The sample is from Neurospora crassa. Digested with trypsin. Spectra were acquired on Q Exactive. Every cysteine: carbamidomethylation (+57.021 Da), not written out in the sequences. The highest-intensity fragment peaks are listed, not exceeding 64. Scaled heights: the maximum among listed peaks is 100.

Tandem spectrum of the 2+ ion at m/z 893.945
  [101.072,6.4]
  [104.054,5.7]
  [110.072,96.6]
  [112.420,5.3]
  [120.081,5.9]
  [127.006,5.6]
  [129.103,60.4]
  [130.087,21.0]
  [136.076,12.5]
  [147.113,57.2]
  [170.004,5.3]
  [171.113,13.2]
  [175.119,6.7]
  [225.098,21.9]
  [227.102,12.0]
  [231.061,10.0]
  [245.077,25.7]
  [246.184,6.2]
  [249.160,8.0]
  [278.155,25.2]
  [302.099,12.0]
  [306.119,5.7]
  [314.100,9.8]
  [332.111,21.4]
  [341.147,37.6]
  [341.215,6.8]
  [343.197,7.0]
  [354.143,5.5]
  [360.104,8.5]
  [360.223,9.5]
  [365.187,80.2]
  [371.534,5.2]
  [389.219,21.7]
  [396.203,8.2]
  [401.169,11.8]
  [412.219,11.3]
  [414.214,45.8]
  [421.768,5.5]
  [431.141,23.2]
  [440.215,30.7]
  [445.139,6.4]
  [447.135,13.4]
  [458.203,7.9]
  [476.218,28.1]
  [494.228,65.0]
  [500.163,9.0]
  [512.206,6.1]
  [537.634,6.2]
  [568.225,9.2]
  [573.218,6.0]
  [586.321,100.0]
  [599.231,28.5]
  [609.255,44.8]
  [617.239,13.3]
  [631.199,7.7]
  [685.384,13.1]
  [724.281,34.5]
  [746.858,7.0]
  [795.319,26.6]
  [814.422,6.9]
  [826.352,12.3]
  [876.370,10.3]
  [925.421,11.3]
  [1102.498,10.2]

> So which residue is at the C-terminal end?
K (lysine).

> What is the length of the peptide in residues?
The peptide has 15 residues.

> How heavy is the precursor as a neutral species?
(m/z − 1.00728) × 2 = 1785.875 Da.

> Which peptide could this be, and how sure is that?
#1 YIHSEETLEVPENVK, near certain

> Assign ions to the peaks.
mz,ion
586.321,y5+
110.072,imm(H)
129.103,y1-H2O+
147.113,y1+
414.214,b3+
341.147,int PEN
440.215,int VPEN
130.087,y1-NH3+
685.384,y6+
136.076,imm(Y)
1102.498,b9+
360.223,y3+
396.203,b3-H2O+
249.160,a2+
746.858,y13-H2O++
343.197,y3-NH3+
814.422,y7+
246.184,y2+
354.143,int HSE

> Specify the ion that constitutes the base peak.
The signal at m/z 586.321 corresponds to y5+, namely the last 5 residues (PENVK), charge 1+.

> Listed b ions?
b3 and b9.

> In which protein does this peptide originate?
60S ribosomal protein L9 (NCU02744, Q7SGA6), residues 3 to 17.